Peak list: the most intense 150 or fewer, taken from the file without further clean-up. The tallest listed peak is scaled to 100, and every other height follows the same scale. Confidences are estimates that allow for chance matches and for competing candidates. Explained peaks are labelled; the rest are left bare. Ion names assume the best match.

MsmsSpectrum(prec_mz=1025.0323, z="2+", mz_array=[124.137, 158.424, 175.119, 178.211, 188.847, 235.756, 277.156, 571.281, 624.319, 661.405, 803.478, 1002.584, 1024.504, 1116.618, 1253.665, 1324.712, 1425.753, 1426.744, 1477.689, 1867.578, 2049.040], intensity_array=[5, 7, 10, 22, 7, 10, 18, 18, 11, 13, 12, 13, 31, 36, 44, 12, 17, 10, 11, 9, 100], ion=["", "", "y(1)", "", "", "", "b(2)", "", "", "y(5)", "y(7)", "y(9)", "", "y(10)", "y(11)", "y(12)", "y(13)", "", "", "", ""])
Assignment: YLAFETAHNAQAAPIIYR [0.99]
Modified residues: none | Elemental formula: C95H141N25O26 | Error: +1.0 ppm | Intensity explained: 42% | Species: Trichoplusia ni | Measured neutral mass: 2048.050 Da | Order not fixed by the main ion series: Y1-L2, A3-E5, A10-Q11, P14-Y17

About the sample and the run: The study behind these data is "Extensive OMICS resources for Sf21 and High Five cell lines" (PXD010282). The study's record names Spodoptera frugiperda and Trichoplusia ni. Conditions of this sample: strain: High Five; material: cells; extract: tryptic peptides, high pH reversed-phase prefractionated; method: MaxQuant Andromeda peak list, HCD FTMS. Enzyme: trypsin. Multiply charged fragments may be listed at their singly charged m/z, since the data were charge-deconvoluted.